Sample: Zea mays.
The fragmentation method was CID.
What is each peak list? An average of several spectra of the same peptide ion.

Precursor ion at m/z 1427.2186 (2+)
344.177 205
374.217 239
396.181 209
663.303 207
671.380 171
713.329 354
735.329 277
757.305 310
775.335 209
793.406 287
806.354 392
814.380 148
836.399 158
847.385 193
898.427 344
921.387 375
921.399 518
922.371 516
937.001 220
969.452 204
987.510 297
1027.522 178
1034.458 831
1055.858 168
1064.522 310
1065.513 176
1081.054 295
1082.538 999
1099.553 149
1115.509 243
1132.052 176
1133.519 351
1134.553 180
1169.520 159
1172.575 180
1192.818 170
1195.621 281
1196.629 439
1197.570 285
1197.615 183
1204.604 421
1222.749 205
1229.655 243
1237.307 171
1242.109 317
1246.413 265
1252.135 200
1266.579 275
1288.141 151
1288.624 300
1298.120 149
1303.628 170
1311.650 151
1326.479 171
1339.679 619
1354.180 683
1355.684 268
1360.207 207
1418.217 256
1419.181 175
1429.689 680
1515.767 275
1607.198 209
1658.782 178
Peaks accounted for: 374.217 is y3 +LLE, 735.329 is y6 +C[Carbamidomethyl]NS, 806.354 is y7 +A, 921.399 is y8 +D, 1034.458 is y9 +I, 1133.519 is y10 +V, 1204.604 is y11 +A, 1658.782 is y17, 344.177 is b3 +TLE, 713.329 is b7, 898.427 is b9 +GQ, 969.452 is b10 +A, 1082.538 is b11 +I, 1195.621 is b12 +L, 1339.679 is b14 +GS, 1115.509 is y10-H2O, 1064.522 is b11-H2O, 1065.513 is b11-NH3, 1418.217 is parent-H2O++
Interpretation: TLEANPSGQAILGSPAAAAVIDAC[Carbamidomethyl]NSLLE
Match confidence: 0.99
Elemental formula: C121H201N33O44S | Calculated mass: 2852.4226 Da | Explained intensity: 39% | Cleavages seen: 14 of 28 | Order not fixed by the main ion series: T1-E3, A4-S7, G8-Q9, G13-S14, P15-A18, C24-S26, L27-E29